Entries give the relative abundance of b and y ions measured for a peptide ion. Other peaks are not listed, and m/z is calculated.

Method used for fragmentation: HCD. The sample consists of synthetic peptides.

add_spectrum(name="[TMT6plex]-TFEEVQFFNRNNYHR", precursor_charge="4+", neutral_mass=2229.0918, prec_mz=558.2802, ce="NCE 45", masses=np.array([607.329, 736.371, 175.119, 478.286, 331.218, 634.308, 312.178, 560.773, 703.327, 295.146, 698.337, 589.284, 835.440, 475.241, 487.239, 963.498, 423.207, 430.218, 747.871]), heights=np.array([100, 86, 76, 64, 58, 17, 13, 13, 13, 12, 9, 7, 7, 6, 5, 3, 2, 2, 1]), assignment=["b3+", "b4+", "y1+", "b2+", "b1+", "y9++", "y2+", "y8++", "y5+", "y4++", "y10++", "y4+", "b5+", "y3+", "y7++", "b6+", "y9+++", "y6++", "y11++"])

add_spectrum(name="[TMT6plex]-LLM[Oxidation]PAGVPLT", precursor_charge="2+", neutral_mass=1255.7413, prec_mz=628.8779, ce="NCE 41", masses=np.array([603.374, 456.338, 828.485, 343.254, 330.202, 771.464, 233.150, 927.553, 120.066, 700.427]), heights=np.array([100, 85, 53, 39, 26, 19, 15, 11, 3, 1]), assignment=["b3+", "b2+", "b6+", "b1+", "y3+", "b5+", "y2+", "b7+", "y1+", "b4+"])

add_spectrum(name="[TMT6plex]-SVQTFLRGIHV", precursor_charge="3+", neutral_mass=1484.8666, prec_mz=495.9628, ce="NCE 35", masses=np.array([616.372, 559.830, 684.901, 255.145, 416.271, 531.319, 544.329, 645.377, 694.436, 118.086, 317.202, 942.552, 581.352, 792.445, 841.504, 425.251, 471.780, 905.529]), heights=np.array([100, 51, 25, 18, 15, 12, 11, 8, 7, 6, 4, 4, 3, 3, 3, 2, 1, 1]), assignment=["b9++", "b8++", "b10++", "y2+", "b2+", "b7++", "b3+", "b4+", "y6+", "y1+", "b1+", "y8+", "y5+", "b5+", "y7+", "y4+", "y8++", "b6+"])

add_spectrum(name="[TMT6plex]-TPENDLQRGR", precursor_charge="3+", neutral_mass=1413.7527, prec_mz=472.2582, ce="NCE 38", masses=np.array([315.196, 331.218, 542.778, 786.383, 429.731, 557.313, 232.140, 175.119, 620.828, 671.356, 372.709, 258.654, 494.252, 516.300, 592.317, 388.242, 899.467]), heights=np.array([100, 43, 43, 28, 22, 22, 9, 8, 6, 6, 4, 3, 2, 2, 2, 1, 1]), assignment=["y5++", "b1+", "y9++", "b5+", "y7++", "b3+", "y2+", "y1+", "b9++", "b4+", "y6++", "y4++", "y8++", "y4+", "b8++", "y3+", "b6+"])

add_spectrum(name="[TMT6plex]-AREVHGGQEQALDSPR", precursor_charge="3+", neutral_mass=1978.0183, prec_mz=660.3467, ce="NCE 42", masses=np.array([359.204, 661.344, 597.315, 175.119, 532.794, 468.764, 810.918, 658.352, 696.863, 1157.555, 272.172, 411.743, 786.410, 293.679, 474.231, 440.254, 587.315, 915.453, 1100.533, 586.351, 685.419, 753.405, 822.478, 902.961, 229.158, 457.308, 343.213, 1043.512, 1294.613, 301.207, 854.434]), heights=np.array([100, 50, 45, 31, 29, 22, 21, 19, 19, 18, 17, 15, 13, 11, 11, 10, 10, 10, 7, 6, 6, 6, 6, 6, 4, 4, 3, 3, 3, 2, 2]), assignment=["y3+", "b10++", "b9++", "y1+", "b8++", "b7++", "b13++", "y6+", "b11++", "y11+", "y2+", "b5++", "y7+", "b3++", "y4+", "b6++", "y5+", "y8+", "y10+", "b3+", "b4+", "b12++", "b5+", "b15++", "b2++", "b2+", "b4++", "y9+", "y12+", "b1+", "b14++"])

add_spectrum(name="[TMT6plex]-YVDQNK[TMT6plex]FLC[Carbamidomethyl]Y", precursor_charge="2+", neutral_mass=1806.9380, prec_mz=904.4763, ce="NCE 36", masses=np.array([607.329, 677.382, 393.234, 603.848, 733.924, 492.302, 1201.624, 813.939, 849.430, 1316.651, 735.387, 959.522, 1415.719, 1073.565, 342.112, 1206.688, 1353.757]), heights=np.array([100, 63, 55, 51, 43, 25, 24, 20, 20, 18, 16, 16, 14, 11, 10, 5, 4]), assignment=["b3+", "b7++", "b1+", "b6++", "b8++", "b2+", "y7+", "b9++", "b5+", "y8+", "b4+", "y5+", "y9+", "y6+", "y2+", "b6+", "b7+"])

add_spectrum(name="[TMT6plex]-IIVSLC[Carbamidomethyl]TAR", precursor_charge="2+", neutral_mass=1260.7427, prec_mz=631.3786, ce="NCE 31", masses=np.array([919.503, 343.254, 175.119, 806.419, 456.338, 555.407, 642.439, 707.350, 755.523, 915.553, 1016.601, 1087.638, 246.156, 620.318, 347.204, 507.234]), heights=np.array([100, 93, 54, 45, 42, 29, 28, 27, 25, 18, 15, 14, 8, 6, 5, 5]), assignment=["y8+", "b1+", "y1+", "y7+", "b2+", "b3+", "b4+", "y6+", "b5+", "b6+", "b7+", "b8+", "y2+", "y5+", "y3+", "y4+"])